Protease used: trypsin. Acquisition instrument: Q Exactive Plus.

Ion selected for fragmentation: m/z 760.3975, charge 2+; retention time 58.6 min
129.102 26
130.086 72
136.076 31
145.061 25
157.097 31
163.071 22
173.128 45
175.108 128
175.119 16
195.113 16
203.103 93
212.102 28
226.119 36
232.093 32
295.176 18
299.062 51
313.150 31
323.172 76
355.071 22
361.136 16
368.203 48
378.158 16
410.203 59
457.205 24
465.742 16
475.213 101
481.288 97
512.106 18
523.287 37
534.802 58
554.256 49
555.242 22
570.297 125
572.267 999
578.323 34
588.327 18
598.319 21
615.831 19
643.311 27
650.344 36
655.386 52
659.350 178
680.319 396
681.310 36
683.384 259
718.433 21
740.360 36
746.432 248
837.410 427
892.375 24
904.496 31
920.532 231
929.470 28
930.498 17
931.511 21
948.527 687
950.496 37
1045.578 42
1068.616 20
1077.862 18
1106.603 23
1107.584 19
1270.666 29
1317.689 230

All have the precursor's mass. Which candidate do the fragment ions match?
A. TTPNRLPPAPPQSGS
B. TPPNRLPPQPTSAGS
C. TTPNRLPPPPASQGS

Answer: A (TTPNRLPPAPPQSGS).

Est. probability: 0.99
Explained peaks: 163.071 y2; 378.158 y4; 475.213 y5; 572.267 y6; 643.311 y7; 740.360 y8; 837.410 y9; 950.496 y10; 1106.603 y11; 1317.689 y13; 659.350 y13²⁺; 203.103 b2; 570.297 b5; 683.384 b6; 948.527 b9; 1045.578 b10; 523.287 b10²⁺; 145.061 y2-H2O; 232.093 y3-H2O; 361.136 y4-NH3; 457.205 y5-H2O; 554.256 y6-H2O; 555.242 y6-NH3; 650.344 y13-H2O²⁺; 931.511 b9-NH3; 175.108 a2; 655.386 a6; 920.532 a9; 195.113 internal PP; 212.102 internal PN; 226.119 internal PQ; 313.150 internal TPN; 323.172 internal PPQ; 368.203 internal PNR; 410.203 internal PPQS; 481.288 internal PNRL